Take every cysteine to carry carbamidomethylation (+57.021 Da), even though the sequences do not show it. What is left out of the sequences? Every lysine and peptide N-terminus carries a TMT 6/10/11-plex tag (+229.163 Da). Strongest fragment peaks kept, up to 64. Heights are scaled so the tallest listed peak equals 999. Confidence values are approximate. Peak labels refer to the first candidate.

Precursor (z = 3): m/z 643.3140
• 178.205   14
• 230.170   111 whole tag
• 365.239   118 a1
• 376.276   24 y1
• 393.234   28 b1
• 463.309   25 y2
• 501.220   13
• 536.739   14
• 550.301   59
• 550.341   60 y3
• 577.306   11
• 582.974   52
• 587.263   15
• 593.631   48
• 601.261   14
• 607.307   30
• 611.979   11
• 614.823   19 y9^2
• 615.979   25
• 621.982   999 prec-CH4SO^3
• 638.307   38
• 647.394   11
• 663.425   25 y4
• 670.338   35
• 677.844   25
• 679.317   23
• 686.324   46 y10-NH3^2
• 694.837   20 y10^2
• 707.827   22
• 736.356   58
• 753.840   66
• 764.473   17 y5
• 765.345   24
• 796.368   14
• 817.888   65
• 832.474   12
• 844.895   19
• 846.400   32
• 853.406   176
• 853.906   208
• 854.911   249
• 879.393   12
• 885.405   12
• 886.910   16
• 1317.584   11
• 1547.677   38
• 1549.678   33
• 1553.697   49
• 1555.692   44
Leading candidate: YM(ox)CENQATISSK with a sodium ion in place of a proton (+21.982 Da) (unlocalised), 40%; else something unlisted, 60%
Observed mass: 1926.920 Da

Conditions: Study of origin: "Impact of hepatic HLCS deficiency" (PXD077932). In terms of species, the sample is from Mus musculus. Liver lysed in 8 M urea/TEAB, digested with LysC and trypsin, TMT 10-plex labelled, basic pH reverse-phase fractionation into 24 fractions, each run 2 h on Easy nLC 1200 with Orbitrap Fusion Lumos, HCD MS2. Experimental condition: run type: fraction series; material: liver; genotype: Hlcs floxed; time: 24 h fasted; tmt mix: eGFP-injected control and iCre-injected Hlcs liver knockout; fraction: 13. Digest: trypsin. Acquired on Orbitrap Fusion Lumos with HCD.